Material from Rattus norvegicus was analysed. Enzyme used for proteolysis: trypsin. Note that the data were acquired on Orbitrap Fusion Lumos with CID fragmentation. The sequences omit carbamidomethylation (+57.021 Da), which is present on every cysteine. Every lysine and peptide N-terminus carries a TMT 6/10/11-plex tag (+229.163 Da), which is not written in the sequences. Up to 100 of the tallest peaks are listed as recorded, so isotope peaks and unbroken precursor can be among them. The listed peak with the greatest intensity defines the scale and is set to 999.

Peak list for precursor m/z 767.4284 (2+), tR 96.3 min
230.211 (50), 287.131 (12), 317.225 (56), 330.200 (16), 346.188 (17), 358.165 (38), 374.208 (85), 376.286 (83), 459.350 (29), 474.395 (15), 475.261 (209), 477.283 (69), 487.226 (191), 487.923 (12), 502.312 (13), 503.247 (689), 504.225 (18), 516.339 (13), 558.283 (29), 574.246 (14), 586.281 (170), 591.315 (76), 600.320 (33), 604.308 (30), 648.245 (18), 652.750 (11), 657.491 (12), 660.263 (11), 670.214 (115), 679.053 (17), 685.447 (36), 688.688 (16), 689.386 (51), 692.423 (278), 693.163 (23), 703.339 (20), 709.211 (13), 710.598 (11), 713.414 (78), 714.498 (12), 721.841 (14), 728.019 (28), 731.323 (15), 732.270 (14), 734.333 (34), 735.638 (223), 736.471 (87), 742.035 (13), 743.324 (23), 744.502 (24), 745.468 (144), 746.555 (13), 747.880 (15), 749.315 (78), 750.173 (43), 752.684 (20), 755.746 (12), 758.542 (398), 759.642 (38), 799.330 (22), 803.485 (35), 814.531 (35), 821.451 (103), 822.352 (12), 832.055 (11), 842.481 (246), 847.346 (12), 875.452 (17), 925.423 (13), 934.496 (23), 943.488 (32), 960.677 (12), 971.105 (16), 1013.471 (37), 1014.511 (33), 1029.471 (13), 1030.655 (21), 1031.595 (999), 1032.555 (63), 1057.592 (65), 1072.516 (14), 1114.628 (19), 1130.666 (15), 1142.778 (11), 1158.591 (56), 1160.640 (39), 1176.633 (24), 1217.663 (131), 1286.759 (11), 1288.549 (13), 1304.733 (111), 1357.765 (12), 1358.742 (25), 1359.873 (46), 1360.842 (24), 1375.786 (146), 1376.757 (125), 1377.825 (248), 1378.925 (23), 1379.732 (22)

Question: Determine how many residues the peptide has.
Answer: Length: 10 residues.

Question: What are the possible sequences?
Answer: SGEPLETNTK
Reliability: confident, 99%

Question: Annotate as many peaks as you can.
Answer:
mz,ion
376.286,y1+
475.261,a3+
503.247,b3+
600.320,b4+
692.423,y4+
713.414,b5+
821.451,y5+
842.481,b6+
943.488,b7+
1031.595,y7+
1158.591,b9+
1160.640,y8+
1217.663,y9+